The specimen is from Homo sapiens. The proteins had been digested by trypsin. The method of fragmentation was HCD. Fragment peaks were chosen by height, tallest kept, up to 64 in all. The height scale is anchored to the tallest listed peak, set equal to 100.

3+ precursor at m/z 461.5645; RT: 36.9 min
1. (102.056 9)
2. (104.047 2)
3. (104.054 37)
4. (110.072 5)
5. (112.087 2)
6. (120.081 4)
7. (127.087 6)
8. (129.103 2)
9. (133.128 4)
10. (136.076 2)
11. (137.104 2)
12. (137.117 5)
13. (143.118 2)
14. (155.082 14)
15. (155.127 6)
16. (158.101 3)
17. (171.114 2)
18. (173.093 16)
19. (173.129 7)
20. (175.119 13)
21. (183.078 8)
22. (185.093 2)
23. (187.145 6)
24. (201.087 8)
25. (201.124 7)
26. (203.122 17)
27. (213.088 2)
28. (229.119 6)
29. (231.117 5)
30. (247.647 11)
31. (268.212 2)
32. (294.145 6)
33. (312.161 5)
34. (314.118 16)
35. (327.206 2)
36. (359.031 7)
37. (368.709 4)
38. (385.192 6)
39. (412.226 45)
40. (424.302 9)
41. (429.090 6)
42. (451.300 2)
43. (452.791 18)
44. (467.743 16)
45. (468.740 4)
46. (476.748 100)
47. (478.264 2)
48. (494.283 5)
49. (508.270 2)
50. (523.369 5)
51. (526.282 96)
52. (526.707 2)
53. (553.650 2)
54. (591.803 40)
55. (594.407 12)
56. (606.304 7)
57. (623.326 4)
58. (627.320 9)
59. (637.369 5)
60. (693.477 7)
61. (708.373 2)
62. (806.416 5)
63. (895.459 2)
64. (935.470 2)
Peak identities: 102.06: a(1), 104.05: imm M, 112.09: imm R-NH3, 136.08: imm Y, 173.09: a(2), 173.13: SI-CO internal, 175.12: y(1), 183.08: b(2)-H2O, 201.09: b(2), 201.12: SI internal, 203.12: MV-CO internal, 229.12: VE internal, 231.12: MV internal, 247.65: y(3)^2, 314.12: b(3)-H2O, 368.71: y(5)^2, 412.23: y(6)^2, 467.74: y(7)-H2O^2, 476.75: y(7)^2, 494.28: y(3), 526.28: y(8)^2, 591.80: y(9)^2, 606.30: y(4)-NH3, 623.33: y(4), 627.32: y(10)^2, 806.42: y(6)-NH3, 935.47: y(7)-NH3
Proposed peptide: EAMVESIEYRR (very strong)
Mods: none
Molecular formula: C58H95N17O20S
Monoisotopic mass: 1381.6660 Da
Precursor mass error: +4.1 ppm
Share of listed intensity explained: 74%
Cleavages seen: 9 of 10
From protein: Cytosolic phospholipase A2 (PLA2G4A, P47712)
Stretches of unproven order: Y9-R10